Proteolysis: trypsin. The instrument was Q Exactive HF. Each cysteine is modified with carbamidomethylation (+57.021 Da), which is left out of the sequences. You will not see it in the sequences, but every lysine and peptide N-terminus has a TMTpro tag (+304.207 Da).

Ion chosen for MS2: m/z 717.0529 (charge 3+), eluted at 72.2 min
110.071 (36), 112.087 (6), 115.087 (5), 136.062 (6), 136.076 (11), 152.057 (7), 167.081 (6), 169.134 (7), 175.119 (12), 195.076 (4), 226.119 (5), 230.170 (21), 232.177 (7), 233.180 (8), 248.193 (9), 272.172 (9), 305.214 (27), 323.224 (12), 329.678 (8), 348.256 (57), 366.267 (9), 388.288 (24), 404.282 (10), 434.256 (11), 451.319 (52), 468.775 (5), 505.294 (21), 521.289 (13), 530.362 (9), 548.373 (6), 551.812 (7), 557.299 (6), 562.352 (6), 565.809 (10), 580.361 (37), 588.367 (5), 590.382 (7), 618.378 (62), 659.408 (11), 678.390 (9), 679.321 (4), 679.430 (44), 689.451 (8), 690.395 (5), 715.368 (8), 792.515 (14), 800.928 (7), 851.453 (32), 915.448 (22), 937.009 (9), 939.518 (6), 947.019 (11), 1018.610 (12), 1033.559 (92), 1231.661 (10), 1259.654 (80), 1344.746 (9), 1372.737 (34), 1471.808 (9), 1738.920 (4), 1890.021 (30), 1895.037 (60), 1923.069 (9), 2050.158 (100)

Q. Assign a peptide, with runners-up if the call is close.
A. {"RSSSELS(+79.97)PEIVEK": "high, 99%"}

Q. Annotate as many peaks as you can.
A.
mz,ion
1033.56,b7-H3PO4
1259.65,b9-H3PO4
451.32,y1
679.43,y3
580.36,y2
1372.74,b10-H3PO4
851.45,b5
305.21,whole tag
792.52,y4
1018.61,y6
565.81,b8-H3PO4++
1471.81,b11-H3PO4
800.93,b12-H3PO4++
112.09,immonium R-NH3
562.35,y2-H2O
679.32,b9++

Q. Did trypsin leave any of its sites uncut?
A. 1 in total, after R1.

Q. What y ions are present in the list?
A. y1, y2, y3, y4 and y6.

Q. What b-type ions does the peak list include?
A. b5 and b9.